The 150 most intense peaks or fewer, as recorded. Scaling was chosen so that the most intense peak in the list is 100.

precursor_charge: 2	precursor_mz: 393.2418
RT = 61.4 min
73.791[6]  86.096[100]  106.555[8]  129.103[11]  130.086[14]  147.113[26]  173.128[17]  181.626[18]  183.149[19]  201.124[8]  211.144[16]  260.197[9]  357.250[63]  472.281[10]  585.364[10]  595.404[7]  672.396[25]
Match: LSLDPLK - almost certain, 99%
Mass error: -0.5 ppm
Backbone bonds with an ion: 6 of 6
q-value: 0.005
Order taken from the database: none
Peaks accounted for:
L/I immonium 86.096
y(3) 357.250
y(1) 147.113
y(6) 672.396
internal PL-28 183.149
a(2) 173.128
internal PL 211.144
y(1)-17 130.086
y(1)-18 129.103
y(4) 472.281
y(5) 585.364
y(2) 260.197
b(2) 201.124

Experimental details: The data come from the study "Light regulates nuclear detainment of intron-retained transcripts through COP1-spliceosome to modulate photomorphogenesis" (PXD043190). Sample origin: Arabidopsis thaliana. Digestion protease: trypsin. Spectra from Orbitrap Fusion, fragmentation method HCD.